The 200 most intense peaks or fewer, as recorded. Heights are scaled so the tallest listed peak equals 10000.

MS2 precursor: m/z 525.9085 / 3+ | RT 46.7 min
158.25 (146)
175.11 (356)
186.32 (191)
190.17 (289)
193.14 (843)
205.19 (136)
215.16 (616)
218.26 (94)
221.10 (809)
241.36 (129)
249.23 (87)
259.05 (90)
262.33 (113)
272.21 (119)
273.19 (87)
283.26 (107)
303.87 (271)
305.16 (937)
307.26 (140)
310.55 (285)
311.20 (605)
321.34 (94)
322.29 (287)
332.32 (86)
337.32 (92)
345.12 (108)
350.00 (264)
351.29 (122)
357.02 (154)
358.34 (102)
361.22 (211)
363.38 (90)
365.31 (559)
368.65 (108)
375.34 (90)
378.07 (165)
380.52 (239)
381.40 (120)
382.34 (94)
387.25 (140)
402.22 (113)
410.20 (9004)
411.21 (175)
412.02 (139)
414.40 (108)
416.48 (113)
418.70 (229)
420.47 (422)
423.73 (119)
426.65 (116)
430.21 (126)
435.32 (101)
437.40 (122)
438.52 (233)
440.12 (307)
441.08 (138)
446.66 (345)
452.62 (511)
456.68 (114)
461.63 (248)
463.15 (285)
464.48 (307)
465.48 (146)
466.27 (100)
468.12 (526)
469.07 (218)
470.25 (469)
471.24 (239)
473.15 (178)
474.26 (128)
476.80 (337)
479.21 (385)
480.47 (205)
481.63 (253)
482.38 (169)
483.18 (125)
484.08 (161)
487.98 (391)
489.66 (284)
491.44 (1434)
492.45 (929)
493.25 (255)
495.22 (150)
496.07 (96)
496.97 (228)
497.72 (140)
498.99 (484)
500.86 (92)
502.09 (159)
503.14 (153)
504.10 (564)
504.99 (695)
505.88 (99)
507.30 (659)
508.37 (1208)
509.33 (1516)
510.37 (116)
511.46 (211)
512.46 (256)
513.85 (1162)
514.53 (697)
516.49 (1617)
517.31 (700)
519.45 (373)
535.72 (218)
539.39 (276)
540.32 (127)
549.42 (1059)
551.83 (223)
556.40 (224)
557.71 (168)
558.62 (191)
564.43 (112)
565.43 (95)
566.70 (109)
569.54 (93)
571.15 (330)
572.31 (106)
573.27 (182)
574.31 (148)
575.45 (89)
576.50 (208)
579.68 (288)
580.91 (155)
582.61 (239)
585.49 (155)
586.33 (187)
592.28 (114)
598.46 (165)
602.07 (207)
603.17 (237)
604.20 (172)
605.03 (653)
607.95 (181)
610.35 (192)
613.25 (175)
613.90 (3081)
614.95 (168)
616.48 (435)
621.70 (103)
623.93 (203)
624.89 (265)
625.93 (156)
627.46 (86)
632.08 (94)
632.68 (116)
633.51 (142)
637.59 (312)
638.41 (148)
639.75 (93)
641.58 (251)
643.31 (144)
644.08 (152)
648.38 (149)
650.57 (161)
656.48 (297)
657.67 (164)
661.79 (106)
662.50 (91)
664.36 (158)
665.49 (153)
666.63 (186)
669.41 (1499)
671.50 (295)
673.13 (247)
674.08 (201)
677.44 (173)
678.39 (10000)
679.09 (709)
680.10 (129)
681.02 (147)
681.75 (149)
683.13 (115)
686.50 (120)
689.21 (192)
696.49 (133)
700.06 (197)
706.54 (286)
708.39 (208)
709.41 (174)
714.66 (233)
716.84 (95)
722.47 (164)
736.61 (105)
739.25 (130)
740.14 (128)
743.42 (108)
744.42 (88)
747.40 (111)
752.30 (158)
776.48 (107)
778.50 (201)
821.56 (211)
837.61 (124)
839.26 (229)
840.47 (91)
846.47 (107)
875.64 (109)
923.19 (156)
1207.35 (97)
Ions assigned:
  175.11 y1
  613.90 y10^2
  678.39 y11^2
  221.10 b2
  350.00 b3
  479.21 b4
  305.16 y2-17
  669.41 y11-18^2
  193.14 a2
  549.42 y4 or y9^2
Interpretation: GYEENFDDGKVFR
Reliability: near certain, 99%
Not ruled out: n/a
Modifications: none
Elemental formula: C70H98N18O24
Theoretical neutral mass: 1574.7001 Da
Share of listed intensity explained: 26%
Backbone bonds with an ion: 4 of 12
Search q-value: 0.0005
Precursor neutral mass: 1574.704 Da

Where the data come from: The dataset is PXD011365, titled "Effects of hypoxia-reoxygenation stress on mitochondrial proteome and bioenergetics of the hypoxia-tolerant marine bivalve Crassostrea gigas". Sampled organism(s): Magallana gigas. Sample conditions: material: gill mitochondria. Enzyme: trypsin. Ion dissociation was performed by CID. The fragment scans are low resolution (about ±0.5 m/z).